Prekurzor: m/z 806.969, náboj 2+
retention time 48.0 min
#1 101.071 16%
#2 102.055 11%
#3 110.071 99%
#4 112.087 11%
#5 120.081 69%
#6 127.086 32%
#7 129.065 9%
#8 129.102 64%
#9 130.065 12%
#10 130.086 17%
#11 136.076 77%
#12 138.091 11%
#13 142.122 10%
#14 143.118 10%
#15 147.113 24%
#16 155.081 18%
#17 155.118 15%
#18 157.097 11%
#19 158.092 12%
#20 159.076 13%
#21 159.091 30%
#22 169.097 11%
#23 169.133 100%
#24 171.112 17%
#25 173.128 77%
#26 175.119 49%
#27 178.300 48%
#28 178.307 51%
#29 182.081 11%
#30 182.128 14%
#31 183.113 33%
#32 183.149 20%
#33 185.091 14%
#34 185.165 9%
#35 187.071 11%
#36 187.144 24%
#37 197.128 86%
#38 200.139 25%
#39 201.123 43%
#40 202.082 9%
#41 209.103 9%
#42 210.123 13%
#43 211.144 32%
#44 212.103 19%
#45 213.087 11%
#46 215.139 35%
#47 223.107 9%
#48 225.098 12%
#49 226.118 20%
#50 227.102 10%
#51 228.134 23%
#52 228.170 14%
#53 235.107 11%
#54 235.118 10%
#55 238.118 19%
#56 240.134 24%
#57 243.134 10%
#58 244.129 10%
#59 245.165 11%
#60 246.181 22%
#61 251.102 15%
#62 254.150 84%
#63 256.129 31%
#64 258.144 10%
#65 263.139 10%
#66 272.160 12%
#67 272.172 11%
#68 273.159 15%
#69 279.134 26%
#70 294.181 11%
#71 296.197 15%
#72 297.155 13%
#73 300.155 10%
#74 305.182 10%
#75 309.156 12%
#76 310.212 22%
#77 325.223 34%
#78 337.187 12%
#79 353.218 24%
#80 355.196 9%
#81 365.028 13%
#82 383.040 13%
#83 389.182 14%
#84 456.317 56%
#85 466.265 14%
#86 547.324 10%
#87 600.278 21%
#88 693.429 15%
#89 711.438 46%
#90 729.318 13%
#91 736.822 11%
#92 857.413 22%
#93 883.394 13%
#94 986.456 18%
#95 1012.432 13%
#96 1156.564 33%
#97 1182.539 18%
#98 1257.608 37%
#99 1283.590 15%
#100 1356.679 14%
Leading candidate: TVPVGVSYVPGTPIVK [very likely]
Modifications: none
Calculated mass: 1611.9236 Da
Explained intensity: 21%
Bond coverage: 5 of 15
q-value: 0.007
Order taken from the database: T1-V2, P3-V9, P10-T12, P13-I14
Peak annotations: 173.128 -> a2, 136.076 -> Y immonium, 129.102 -> y1-H2O, 456.317 -> y4, 711.438 -> y7, 201.123 -> b2, 183.113 -> b2-H2O, 147.113 -> y1, 246.181 -> y2, 130.086 -> y1-NH3, 693.429 -> y7-H2O, 228.170 -> y2-H2O

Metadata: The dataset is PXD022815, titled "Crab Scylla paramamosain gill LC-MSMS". This one is from Scylla paramamosain. The protein sample was treated with trypsin for digestion. The mass spectrometer used was Orbitrap Fusion Lumos, with HCD as the fragmentation method.